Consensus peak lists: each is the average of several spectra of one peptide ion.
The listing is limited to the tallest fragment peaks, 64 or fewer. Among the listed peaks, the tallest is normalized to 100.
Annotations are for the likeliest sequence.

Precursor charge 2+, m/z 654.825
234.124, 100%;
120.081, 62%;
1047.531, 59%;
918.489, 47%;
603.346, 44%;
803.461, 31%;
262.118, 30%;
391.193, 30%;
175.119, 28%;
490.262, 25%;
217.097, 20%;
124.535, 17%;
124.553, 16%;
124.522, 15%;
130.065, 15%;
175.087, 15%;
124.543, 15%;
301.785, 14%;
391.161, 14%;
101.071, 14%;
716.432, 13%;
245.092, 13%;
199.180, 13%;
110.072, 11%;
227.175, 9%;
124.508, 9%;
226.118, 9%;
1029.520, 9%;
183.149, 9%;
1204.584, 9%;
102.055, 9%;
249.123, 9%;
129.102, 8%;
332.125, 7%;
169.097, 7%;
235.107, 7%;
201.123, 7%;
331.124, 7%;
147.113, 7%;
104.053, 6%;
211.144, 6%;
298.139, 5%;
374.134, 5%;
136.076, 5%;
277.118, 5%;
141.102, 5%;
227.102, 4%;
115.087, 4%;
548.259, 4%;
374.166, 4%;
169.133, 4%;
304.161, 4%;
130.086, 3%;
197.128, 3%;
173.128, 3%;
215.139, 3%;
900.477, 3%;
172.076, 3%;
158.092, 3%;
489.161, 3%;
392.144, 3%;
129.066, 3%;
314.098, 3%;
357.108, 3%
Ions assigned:
y1 +R: 175.12
y2 +E: 304.16
y3 +S: 391.19
y4 +V: 490.26
y5 +L: 603.35
y6 +I: 716.43
y7 +S: 803.46
y9 +ED: 1047.53
b2 +NF: 262.12
b3 +E: 391.16
y1-NH3: 158.09
y3-NH3: 374.17
y9-H2O: 1029.52
b2-NH3: 245.09
b3-NH3: 374.13
b4-NH3: 489.16
a2: 234.12
int SI-CO: 173.13
int IL-CO: 199.18
int SI: 201.12
int IL: 227.18
int FE-CO: 249.12
int FE: 277.12
int FED: 392.14
imm E: 102.06
imm F: 120.08
Candidates, best first:
1) NFEDSILVSER (secure)
Modifications: none
Molecular formula: C56H89N15O21
Explained intensity: 61%
Bond coverage: 9 of 10
Protein: DNA-directed RNA polymerase subunit beta (rpoB, P0A8V2)
Protein positions: 811-821
Organism: Escherichia coli

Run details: Species: Escherichia coli. Fragmentation was done with HCD.